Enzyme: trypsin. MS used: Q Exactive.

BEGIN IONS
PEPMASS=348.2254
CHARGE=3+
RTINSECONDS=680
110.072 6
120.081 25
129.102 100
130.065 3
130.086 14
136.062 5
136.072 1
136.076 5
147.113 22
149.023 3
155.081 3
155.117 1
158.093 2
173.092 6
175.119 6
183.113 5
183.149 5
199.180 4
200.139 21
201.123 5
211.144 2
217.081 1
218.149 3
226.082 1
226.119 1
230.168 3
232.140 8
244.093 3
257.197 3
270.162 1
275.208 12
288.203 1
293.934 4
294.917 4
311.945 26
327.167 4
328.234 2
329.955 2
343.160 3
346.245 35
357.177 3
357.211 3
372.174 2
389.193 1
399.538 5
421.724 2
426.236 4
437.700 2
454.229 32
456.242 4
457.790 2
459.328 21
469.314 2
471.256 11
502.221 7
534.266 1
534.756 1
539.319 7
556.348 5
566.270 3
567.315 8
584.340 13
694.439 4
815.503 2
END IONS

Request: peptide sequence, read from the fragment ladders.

In neutral form, the 3+ precursor at m/z 348.2254 has a mass of 1041.654 Da.

Take water plus a proton (19.018) as the start and read the y series from the C-terminus:
y1 147.113: +128.095 = K
y2 275.208: +128.095 = K
y3 346.245: +71.037 = A
y4 459.328: +113.083 = L/I
y? 815.503: +356.175 = a gap of unknown composition
From the final y ion to the full peptide (MH+): 227.16 = a gap that could be K + V

b series | from N-terminus | start H+ (1.007):
b? 357.211: +356.204 = a gap of unknown composition
b? 471.256: +114.045 = N
b? 584.340: +113.084 = L/I

b 357.211 plus y 815.503 differs from the neutral mass plus two protons by 129.05 = E

What the steps support is [gap 227.16]ENLLAKK; they leave the rest open. L = Leu or Ile.

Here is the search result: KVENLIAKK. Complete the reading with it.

227.16 = KV (calculated 227.163)
The peptide's calculated mass is 1041.655 Da.

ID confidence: 99%
Annotation: 129.102 y1-18, 130.086 y1-17, 147.113 y1, 211.144 b2-17, 230.168 y4^2, 257.197 y2-18, 275.208 y2, 328.234 y3-18, 343.160 int. VEN, 346.245 y3, 357.177 int. ENL, 357.211 b3, 454.229 b4-17, 456.242 int. VENL, 457.790 y8^2, 459.328 y4, 471.256 b4, 556.348 a5, 567.315 b5-17, 584.340 b5, 815.503 y7